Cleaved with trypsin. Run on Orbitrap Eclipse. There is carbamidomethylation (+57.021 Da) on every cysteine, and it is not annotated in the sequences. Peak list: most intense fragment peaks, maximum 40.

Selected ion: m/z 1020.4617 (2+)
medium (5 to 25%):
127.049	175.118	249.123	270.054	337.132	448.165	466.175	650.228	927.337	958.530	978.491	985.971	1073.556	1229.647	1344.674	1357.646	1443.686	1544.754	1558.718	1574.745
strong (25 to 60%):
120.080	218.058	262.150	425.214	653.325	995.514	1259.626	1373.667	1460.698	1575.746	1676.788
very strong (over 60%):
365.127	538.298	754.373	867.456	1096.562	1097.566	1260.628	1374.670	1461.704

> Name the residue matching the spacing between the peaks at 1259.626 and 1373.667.
The spacing of 114.041 matches asparagine (N), whose residue mass is 114.043.

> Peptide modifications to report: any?
No, nothing to report.

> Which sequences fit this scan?
1. CGFTNSNYTQLTDLYSR (prob. 99%)

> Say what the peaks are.
Imm-F: 120.080
y1: 175.118
b2: 218.058
int(FT): 249.123
y2: 262.150
a3: 337.132
b3: 365.127
y3: 425.214
b4-H2O: 448.165
b4: 466.175
y4: 538.298
b6-NH3: 650.228
y5: 653.325
y6: 754.373
y7: 867.456
b8-NH3: 927.337
y8-NH3: 978.491
y8: 995.514
y9: 1096.562
y9 iso1: 1097.566
y10: 1259.626
y11: 1373.667
y12-NH3: 1443.686
y12: 1460.698
y13: 1574.745

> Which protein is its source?
Glutathione peroxidase (KIW84_052720, A0A9D5AFL5, Pisum sativum), residues 44 to 60; the same sequence is also encoded elsewhere (other genes: 2).